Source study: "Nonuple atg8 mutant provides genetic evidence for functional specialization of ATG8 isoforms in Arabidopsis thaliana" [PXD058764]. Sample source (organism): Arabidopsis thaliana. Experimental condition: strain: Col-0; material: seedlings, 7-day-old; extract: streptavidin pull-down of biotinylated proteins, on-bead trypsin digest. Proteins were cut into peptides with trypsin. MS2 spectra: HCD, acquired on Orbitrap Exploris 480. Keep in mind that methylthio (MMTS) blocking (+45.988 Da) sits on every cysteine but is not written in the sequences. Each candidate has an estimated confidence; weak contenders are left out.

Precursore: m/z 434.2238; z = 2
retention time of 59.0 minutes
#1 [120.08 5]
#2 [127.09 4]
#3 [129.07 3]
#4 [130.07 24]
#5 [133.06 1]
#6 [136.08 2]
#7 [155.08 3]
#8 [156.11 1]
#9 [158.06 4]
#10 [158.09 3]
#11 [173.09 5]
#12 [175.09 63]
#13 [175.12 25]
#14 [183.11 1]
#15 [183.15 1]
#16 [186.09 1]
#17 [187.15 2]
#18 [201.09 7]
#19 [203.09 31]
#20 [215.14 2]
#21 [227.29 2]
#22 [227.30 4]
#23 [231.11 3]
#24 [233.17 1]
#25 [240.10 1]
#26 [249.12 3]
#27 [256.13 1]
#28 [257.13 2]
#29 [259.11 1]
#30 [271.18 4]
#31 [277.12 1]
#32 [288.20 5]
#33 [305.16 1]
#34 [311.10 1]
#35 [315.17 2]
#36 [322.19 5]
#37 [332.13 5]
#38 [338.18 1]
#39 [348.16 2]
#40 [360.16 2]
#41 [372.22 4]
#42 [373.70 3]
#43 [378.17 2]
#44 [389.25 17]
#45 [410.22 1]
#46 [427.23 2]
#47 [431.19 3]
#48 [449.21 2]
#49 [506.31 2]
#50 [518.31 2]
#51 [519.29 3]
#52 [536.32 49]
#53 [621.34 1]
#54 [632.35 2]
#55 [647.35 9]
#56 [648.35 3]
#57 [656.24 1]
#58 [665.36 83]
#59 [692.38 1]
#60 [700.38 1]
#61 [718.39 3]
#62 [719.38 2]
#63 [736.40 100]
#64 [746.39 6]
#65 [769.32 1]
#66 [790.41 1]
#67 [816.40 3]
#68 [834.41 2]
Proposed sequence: MAEFTIR
Confidence in the match: confident, 99%
Next best: none found
Modified residues: none; Elemental formula: C38H62N10O11S; Backbone bonds with an ion: 6 of 6; Observed mass: 866.433 Da
Peaks accounted for:
120.08,F immonium
158.09,y1-NH3
173.09,int AE-CO
175.09,a2
175.12,y1
187.15,int TI-CO
201.09,int AE
203.09,b2
215.14,int TI
231.11,int FT-H2O
249.12,int FT
259.11,int EF-H2O
271.18,y2-NH3
277.12,int EF
288.20,y2
332.13,b3
348.16,int AEF
360.16,int EFT-H2O
372.22,y3-NH3
378.17,int EFT
389.25,y3
449.21,int AEFT
518.31,y4-H2O
519.29,y4-NH3
536.32,y4
647.35,y5-H2O
665.36,y5
718.39,y6-H2O
736.40,y6